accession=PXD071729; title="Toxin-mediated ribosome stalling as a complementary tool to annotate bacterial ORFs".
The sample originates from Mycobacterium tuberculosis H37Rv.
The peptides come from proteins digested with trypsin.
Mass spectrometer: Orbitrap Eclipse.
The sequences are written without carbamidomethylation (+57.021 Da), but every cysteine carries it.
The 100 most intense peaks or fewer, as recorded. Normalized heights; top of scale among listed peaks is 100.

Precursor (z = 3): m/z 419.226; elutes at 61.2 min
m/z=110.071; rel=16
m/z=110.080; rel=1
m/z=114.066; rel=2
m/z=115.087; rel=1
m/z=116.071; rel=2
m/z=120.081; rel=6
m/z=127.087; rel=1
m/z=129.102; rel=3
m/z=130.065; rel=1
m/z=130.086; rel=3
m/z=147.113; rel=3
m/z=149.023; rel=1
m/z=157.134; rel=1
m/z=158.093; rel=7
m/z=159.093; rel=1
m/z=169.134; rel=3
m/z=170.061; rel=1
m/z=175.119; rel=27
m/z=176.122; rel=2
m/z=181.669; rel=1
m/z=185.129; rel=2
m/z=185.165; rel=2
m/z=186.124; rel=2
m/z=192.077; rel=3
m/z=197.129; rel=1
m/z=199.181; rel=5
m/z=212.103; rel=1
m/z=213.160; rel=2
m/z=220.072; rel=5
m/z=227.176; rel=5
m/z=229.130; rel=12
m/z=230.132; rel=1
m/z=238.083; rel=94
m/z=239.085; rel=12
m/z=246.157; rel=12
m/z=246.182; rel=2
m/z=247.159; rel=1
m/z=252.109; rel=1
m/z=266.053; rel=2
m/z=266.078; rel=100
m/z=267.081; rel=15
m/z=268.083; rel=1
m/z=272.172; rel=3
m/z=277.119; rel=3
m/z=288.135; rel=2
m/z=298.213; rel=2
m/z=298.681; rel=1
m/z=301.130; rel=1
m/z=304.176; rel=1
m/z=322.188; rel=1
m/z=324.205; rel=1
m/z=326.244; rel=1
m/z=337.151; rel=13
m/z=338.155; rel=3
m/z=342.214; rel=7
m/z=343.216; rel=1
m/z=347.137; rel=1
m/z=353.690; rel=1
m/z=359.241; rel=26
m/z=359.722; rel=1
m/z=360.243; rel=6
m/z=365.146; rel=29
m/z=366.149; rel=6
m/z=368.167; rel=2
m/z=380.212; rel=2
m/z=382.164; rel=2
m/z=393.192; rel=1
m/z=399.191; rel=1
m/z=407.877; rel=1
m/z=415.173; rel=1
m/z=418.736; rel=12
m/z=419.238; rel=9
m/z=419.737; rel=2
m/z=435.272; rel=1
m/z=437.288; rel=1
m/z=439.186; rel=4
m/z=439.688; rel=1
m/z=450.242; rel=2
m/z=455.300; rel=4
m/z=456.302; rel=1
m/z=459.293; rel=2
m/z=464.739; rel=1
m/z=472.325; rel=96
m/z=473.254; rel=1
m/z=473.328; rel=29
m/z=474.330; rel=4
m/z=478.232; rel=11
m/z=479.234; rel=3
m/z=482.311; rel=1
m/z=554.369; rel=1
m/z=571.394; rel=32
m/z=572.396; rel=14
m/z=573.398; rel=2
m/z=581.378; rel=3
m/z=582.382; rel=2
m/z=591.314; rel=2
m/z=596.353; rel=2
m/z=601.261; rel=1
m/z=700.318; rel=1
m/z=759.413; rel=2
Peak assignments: imm. H at 110.071, y1-H2O at 129.102, y1-NH3 at 130.086, y1 at 147.113, imm. W at 159.093, b2 at 212.103, y2 at 246.182, y5^2+ at 298.681, y6^2+ at 380.212, b6^2+ at 399.191, y4 at 459.293, y7-NH3^2+ at 464.739, y7^2+ at 473.254, y5 at 596.353, y6 at 759.413
Sequence: NPVWYHNVVK [0.90]
Mods: none | Protein: F420H(2)-dependent quinone reductase Rv1558 (Rv1558, P9WP11) | Species: Mycobacterium tuberculosis | Observed mass: 1254.656 Da